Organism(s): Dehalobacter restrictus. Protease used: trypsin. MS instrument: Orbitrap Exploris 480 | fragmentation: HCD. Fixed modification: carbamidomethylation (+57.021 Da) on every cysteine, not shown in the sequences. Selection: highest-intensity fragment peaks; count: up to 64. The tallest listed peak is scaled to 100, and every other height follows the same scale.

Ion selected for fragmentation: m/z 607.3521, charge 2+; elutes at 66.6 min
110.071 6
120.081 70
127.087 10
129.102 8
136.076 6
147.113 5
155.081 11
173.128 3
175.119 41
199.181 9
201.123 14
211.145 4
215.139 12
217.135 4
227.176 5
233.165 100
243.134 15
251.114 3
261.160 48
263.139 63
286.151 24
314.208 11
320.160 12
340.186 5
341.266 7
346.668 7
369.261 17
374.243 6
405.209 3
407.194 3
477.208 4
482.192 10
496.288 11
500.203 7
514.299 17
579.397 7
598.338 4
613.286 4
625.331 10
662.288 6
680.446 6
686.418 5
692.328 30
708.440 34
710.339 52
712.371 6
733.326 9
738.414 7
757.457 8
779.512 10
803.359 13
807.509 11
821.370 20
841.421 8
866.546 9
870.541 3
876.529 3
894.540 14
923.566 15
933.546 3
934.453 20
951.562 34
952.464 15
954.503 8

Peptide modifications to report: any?
Nope.

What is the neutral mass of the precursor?
Mass (neutral) 1212.690 Da, computed as (m/z − 1.00728) × 2.

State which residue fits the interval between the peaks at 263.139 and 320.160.
They sit 57.021 apart, and that matches glycine (G) (residue mass 57.021).

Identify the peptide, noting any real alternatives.
RVIPLEVSGPF
Assignment confidence: very high

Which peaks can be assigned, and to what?
120.081 -> Imm-F | 263.139 -> y2 | 708.440 -> b6 | 951.562 -> b9 | 369.261 -> b3 | 923.566 -> a9 | 894.540 -> b8 | 320.160 -> y3 | 807.509 -> b7 | 779.512 -> a7 | 866.546 -> a8 | 341.266 -> a3 | 579.397 -> b5 | 680.446 -> a6 | 340.186 -> int(PLE) | 407.194 -> y4 | 876.529 -> b8-H2O | 933.546 -> b9-H2O

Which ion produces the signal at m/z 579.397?
It is b5 at m/z 579.397: the first 5 residues (RVIPL), charge 1+.

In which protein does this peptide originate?
Malonyl CoA-acyl carrier protein transacylase (fabD, A0A857DMF9), residues 190 to 200.

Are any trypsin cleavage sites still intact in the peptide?
The count is 1, after R1.